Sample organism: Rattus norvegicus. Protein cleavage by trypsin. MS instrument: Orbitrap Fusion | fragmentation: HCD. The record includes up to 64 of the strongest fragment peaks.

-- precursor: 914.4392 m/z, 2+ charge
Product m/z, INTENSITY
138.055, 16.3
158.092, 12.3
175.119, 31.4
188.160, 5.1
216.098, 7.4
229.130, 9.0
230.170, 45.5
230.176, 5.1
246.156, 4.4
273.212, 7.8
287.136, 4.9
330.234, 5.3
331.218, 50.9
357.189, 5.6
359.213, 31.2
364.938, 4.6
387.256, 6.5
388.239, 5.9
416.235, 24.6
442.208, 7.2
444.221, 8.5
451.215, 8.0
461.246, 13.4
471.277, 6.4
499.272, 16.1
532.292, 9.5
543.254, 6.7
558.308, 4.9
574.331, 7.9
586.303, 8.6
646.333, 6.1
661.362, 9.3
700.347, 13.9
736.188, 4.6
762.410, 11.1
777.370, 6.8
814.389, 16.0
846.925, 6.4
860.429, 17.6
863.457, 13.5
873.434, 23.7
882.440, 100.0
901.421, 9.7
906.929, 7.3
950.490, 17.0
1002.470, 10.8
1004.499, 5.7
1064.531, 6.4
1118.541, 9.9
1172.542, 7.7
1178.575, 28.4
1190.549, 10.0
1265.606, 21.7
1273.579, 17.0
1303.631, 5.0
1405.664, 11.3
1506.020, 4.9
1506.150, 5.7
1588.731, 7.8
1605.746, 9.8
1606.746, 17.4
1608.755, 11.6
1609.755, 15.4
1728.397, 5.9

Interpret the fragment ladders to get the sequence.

Neutral precursor mass: 1826.864 Da, from m/z 914.4392 at charge 2+.

Stepping through the y ions from the C-terminus, beginning from water plus a proton (19.018):
y1 175.119: +156.101 = R
y2 246.156: +71.037 = A
y4 461.246: +215.090 = maybe N + T, or Q + S; order not shown
y5 574.331: +113.085 = L/I
y6 661.362: +87.031 = S
y7 762.410: +101.048 = T
y8 863.457: +101.047 = T
y9 950.490: +87.033 = S
y10 1064.531: +114.041 = N
y11 1178.575: +114.044 = N
y12 1265.606: +87.031 = S
The whole peptide (MH+) lies 562.27 above the last y ion, matching maybe M(+15.99) + W, after taking off the terminal +229.16; order not shown

The b ladder begins at 1.007 (a proton) and is read from the N-terminus:
b1 359.213: +358.206 = E with the terminal +229.16
b2 416.235: +57.022 = G

Given the precursor mass, the b ion at 416.235 and the y ion at 1265.606 break bonds that are 147.04 apart: M(+15.99)

That gives (+229.16)-EGM(+15.99)SNNSTTSL[gap 215.090]AR; these steps do not settle the rest. Leu and Ile weigh the same, so both are written L.

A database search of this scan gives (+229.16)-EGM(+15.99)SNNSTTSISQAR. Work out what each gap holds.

- SQ: calculated 215.091, observed 215.090
Its calculated mass is 1826.863 Da, and the precursor gives 1826.864.

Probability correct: 0.99
Peak annotations: 158.092 [y1-NH3], 175.119 [y1], 229.130 [y2-NH3], 230.170 [intact tag], 246.156 [y2], 287.136 [internal SQA], 331.218 [a1], 357.189 [y3-NH3], 359.213 [b1], 388.239 [a2], 416.235 [b2], 444.221 [y4-NH3], 461.246 [y4], 499.272 [b3-CH4SO], 574.331 [y5], 586.303 [b4-CH4SO], 661.362 [y6], 700.347 [b5-CH4SO], 762.410 [y7], 814.389 [b6-CH4SO], 863.457 [y8], 882.440 [precursor-CH4SO²⁺], 901.421 [b7-CH4SO], 950.490 [y9], 1002.470 [b8-CH4SO], 1064.531 [y10], 1178.575 [y11], 1190.549 [b10-CH4SO], 1265.606 [y12], 1303.631 [b11-CH4SO], 1405.664 [y14-CH4SO]